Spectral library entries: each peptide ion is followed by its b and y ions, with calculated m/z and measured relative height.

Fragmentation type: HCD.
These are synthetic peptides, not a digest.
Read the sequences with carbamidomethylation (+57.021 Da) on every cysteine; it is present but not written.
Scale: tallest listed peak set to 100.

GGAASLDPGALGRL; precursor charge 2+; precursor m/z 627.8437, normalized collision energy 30
186.087 17 b3
257.124 9 b4
342.214 6 y7 2+
344.156 8 b5
345.224 5 y3
457.241 2 b6
458.309 5 y4
529.346 1 y5
572.267 4 b7
586.367 3 y6
683.420 100 y7
798.447 22 y8
911.531 9 y9
998.563 16 y10
1069.600 3 y11

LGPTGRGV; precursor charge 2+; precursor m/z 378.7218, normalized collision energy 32
118.086 1 y1
171.113 15 b2
293.669 63 y6 2+
322.180 2 y7 2+
331.209 1 y3
388.230 34 y4
489.278 100 y5
586.331 37 y6
643.352 82 y7

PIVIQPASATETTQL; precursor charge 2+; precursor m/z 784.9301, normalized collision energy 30
132.102 10 y1
211.144 68 b2
260.160 42 y2
310.213 100 b3
361.208 14 y3
423.297 46 b4
462.256 4 y4
551.355 93 b5
591.298 3 y5
648.408 4 b6
692.346 3 y6
719.445 17 b7
806.477 12 b8
877.514 20 b9
978.562 10 b10
1018.505 14 y10
1107.604 11 b11
1208.652 4 b12